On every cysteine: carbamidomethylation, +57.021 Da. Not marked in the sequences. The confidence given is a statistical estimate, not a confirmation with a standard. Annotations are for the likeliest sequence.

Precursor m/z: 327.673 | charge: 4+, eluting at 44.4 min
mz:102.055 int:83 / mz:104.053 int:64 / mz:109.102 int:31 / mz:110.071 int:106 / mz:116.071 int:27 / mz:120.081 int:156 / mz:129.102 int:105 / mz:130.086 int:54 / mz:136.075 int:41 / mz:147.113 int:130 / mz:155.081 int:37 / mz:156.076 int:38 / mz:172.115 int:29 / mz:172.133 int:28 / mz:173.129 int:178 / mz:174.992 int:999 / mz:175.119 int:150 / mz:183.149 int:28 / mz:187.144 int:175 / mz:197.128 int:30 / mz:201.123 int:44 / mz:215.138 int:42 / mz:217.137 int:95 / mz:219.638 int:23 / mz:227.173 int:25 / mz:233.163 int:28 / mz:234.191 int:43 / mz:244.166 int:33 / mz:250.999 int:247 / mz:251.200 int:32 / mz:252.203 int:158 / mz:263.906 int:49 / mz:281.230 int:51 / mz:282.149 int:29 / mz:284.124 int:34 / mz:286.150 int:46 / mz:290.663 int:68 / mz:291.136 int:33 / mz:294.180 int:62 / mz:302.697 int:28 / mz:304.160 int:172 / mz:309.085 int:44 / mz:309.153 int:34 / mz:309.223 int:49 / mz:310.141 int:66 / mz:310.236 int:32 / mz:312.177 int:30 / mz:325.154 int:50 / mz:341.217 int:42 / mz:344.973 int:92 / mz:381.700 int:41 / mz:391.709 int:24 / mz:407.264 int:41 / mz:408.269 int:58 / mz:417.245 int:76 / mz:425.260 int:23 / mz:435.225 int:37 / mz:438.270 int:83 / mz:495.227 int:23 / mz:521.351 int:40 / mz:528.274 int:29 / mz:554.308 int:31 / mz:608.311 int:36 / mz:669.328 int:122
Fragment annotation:
102.055	Imm-E
110.071	Imm-H
175.119	y1
286.150	y2-H2O
304.160	y2
381.700	b7 2+
417.245	y3
495.227	b4
528.274	y4-H2O
608.311	b5
Putative peptide: KDHNIPGELER, 90%
Mods: none
Chemical formula: C55H90N18O19
Intensity explained: 15%
Backbone bonds with an ion: 6 of 10
Taxon: Homo sapiens
Order not fixed by the main ion series: K1-N4, P6-G7

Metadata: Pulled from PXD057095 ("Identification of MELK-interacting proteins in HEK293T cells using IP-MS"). Material from Homo sapiens was analysed. Conditions of this sample: strain: HEK293T; material: cell lysate; extract: anti-FLAG immunoprecipitate, 3×FLAG peptide eluate; time: 48 h after transfection. The protease used was trypsin. Spectra were recorded on Q Exactive HF using HCD fragmentation.